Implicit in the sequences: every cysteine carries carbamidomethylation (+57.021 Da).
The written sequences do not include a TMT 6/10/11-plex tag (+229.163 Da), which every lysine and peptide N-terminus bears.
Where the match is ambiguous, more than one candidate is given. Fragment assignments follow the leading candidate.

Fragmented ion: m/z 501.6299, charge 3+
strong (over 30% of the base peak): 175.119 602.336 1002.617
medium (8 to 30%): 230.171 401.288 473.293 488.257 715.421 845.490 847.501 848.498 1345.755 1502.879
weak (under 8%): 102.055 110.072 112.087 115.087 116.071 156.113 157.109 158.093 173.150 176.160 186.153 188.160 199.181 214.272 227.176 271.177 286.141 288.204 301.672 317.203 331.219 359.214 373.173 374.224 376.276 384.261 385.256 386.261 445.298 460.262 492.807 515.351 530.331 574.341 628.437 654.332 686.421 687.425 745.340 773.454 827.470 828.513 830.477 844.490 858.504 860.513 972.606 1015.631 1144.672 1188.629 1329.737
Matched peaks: 175.119 is y1; 1015.631 is y6; 1144.672 is y7; 359.214 is b1; 488.257 is b2; 745.340 is b4; 157.109 is y1-H2O; 158.093 is y1-NH3; 515.351 is y2-NH3; 628.437 is y3-NH3; 331.219 is a1; 460.262 is a2; 1502.879 is precursor; 102.055 is immonium E; 112.087 is immonium R-NH3; 230.171 is whole tag
Suggested sequence: EEPCLLKR
Confidence: 98%
PTMs: only the fixed ones
Chemical formula: C60[13C]8H117N15[15N]2O18S
Theoretical neutral mass: 1501.8692 Da
Backbone bonds with an ion: 4 of 7
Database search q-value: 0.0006

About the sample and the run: The sample was sourced from Homo sapiens. The sample: strain: iPSC line with NKX2-1 GFP and SFTPC tdTomato reporters; material: iPSC-derived alveolar epithelial type 2 cells; genotype: doxycycline-inducible KRAS G12D in AAVS1; extract: whole proteome; tmt mix: doxycycline vs vehicle. The peptides result from digestion with trypsin. Spectra were acquired on Q Exactive HF-X. Fragment m/z values are singly charged equivalents where a charge could be assigned, and as recorded otherwise.